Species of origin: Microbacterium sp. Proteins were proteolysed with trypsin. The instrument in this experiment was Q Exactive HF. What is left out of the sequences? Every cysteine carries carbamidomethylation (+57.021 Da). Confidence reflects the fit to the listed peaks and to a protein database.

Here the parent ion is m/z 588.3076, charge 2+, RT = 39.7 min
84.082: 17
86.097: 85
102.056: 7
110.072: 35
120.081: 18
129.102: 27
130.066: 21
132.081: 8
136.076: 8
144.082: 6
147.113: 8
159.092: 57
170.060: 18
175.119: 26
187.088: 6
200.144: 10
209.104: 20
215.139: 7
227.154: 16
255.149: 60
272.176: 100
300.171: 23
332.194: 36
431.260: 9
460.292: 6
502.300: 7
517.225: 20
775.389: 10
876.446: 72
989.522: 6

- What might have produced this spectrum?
  WLTGTDAVAGGK (confident)

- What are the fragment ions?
  84.082 immonium K-NH3 | 86.097 immonium L/I | 129.102 y1-H2O+ | 147.113 y1+ | 159.092 immonium W | 215.139 int. LT | 272.176 a2+ | 300.171 b2+ | 332.194 y4+ | 431.260 y5+ | 502.300 y6+ | 775.389 y9+ | 876.446 y10+ | 989.522 y11+

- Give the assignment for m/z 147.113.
  The signal at m/z 147.113 corresponds to y1+, namely the last residue (K), charge 1+.

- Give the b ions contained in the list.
  b2.

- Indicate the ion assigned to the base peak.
  m/z 272.176 is due to a2+, that is, the first 2 residues (WL), charge 1+, minus CO.

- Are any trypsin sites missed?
  The peptide contains none.